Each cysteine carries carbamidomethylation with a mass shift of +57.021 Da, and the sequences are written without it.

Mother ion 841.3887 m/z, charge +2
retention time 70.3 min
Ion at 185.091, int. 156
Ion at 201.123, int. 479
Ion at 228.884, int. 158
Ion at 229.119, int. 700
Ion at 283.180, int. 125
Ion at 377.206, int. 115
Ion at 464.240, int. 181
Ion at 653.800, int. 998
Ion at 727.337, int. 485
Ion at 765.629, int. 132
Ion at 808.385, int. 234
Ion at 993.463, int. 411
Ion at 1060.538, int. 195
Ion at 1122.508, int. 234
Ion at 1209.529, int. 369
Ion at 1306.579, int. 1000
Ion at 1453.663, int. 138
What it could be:
#1 EVFPSEGQSAWSTEK (prob. 99%)
Modified residues: none
Molecular formula: C74H108N18O27
Calculated monoisotopic mass: 1680.7631 Da
Share of listed intensity explained: 90%
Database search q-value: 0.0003
Taxon: Ramazzottius varieornatus
Residues the ladder does not order: E1-V2, G7-Q8, S9-W11, T13-K15
Annotation: y3 (377.206), y4 (464.240), y7 (808.385), y9 (993.463), y10 (1122.508), y11 (1209.529), y12 (1306.579), y12++ (653.800), y13 (1453.663), y13++ (727.337), b2 (229.119), a2 (201.123), int(PS) (185.091)

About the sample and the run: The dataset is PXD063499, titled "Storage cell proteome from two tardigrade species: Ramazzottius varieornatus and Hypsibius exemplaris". The study's record names Ramazzottius varieornatus and Hypsibius exemplaris. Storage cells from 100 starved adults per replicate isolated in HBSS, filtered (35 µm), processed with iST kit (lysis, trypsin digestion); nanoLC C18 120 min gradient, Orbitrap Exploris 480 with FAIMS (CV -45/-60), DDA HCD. Experimental condition: material: storage cells; treatment: starved 48 h. Protein cleavage by trypsin. Which instrument and fragmentation? Orbitrap Exploris 480 and HCD.